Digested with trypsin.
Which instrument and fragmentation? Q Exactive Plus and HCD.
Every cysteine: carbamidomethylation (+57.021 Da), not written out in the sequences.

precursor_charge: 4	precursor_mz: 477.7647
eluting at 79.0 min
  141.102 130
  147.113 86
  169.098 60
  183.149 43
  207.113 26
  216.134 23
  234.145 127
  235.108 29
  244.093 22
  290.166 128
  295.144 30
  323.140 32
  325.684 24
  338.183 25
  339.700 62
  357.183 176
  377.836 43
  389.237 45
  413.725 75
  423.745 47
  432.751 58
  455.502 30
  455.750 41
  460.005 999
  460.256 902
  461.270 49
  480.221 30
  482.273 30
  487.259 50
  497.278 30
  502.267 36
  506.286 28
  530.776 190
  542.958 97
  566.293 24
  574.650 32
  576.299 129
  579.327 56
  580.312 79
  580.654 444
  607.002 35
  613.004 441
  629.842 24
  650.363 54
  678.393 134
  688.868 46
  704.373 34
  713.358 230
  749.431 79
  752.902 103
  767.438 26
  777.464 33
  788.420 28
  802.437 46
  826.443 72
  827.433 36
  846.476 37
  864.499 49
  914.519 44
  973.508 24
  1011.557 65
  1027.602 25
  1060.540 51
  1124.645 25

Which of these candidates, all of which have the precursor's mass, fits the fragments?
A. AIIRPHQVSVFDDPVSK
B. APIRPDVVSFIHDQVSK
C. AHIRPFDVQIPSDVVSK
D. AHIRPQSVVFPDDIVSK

APIRPDVVSFIHDQVSK, candidate B. Matching b and y ions: 4 for A, 22 for B, 4 for C and 4 for D.

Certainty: 0.99
Fragment matches: 147.11 -> y1, 234.15 -> y2, 461.27 -> y4, 576.30 -> y5, 713.36 -> y6, 357.18 -> y6++, 826.44 -> y7, 413.73 -> y7++, 973.51 -> y8, 487.26 -> y8++, 1060.54 -> y9, 530.78 -> y9++, 580.31 -> y10++, 629.84 -> y11++, 542.96 -> y14+++, 580.65 -> y15+++, 613.00 -> y16+++, 460.01 -> y16++++, 169.10 -> b2, 650.36 -> b6, 325.68 -> b6++, 749.43 -> b7, 788.42 -> b14++, 216.13 -> y2-H2O, 141.10 -> a2, 207.11 -> internal-SF-CO, 235.11 -> internal-SF, 244.09 -> internal-DQ, 480.22 -> internal-HDQV, 482.27 -> internal-IRPD, 579.33 -> internal-PIRPD, 678.39 -> internal-PIRPDV, 460.26 -> y16++++ 13C